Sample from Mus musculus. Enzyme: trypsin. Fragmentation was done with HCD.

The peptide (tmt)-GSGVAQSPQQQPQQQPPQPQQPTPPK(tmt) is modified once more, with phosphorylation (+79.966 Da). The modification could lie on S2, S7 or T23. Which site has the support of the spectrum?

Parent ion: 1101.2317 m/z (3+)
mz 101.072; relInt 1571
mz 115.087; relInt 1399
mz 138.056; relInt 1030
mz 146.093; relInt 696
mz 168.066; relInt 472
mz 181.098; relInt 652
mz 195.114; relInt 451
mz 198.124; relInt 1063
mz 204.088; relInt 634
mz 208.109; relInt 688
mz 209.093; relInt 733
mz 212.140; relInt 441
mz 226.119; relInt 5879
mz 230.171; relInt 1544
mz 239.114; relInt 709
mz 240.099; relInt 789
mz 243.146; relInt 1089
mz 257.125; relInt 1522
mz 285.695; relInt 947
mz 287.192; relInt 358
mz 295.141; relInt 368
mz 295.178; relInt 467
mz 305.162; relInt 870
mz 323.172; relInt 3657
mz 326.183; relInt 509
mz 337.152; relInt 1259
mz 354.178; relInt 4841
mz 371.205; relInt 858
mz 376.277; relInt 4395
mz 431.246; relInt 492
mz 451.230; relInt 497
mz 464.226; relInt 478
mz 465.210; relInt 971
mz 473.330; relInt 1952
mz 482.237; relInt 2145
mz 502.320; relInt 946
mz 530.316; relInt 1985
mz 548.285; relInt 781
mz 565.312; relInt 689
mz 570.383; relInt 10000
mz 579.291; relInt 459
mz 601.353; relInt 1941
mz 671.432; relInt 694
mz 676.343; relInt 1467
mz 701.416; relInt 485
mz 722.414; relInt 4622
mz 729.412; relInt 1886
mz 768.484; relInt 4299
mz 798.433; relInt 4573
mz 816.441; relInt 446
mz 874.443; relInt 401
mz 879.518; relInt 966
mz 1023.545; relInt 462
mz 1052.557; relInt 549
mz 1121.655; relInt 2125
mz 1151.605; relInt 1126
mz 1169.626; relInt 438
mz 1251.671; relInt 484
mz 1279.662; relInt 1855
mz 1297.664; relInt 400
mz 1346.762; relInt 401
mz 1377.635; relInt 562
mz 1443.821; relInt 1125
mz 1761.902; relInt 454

Placement on S7 fits b4 at 530.316, b5 at 601.353 and b6 at 729.412; placement on S2 does not. On the basis of y11++ at 722.414, y5 at 768.484 and y8 at 1121.655, the site that fits is S7, not T23. The answer is S7, corresponding to (tmt)-GSGVAQS(ph)PQQQPQQQPPQPQQPTPPK(tmt).

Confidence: high, 99%
Identified fragments: y1 (376.277), y2 (473.330), y3 (570.383), y3++ (285.695), y4 (671.432), y5 (768.484), y8 (1121.655), y10 (1346.762), y11 (1443.821), y11++ (722.414), b1 (287.192), b3 (431.246), b4 (530.316), b5 (601.353), b6 (729.412), b11 (1377.635), y6-NH3 (879.518), b7-H3PO4 (798.433), b9-H3PO4 (1023.545), b10-H3PO4 (1151.605), b11-H3PO4 (1279.662), a4 (502.320), a6 (701.416), int(PP) (195.114), int(PQ-CO) (198.124), int(PQ) (226.119), int(QQ) (257.125), int(QPP) (323.172), int(PQQ) (354.178), int(QQPP) (451.230), int(PQQQ) (482.237), int(PPQPQ) (548.285), int(PQQQP) (579.291), int(PQQQPP) (676.343), immonium Q (101.072), tag ion (230.171)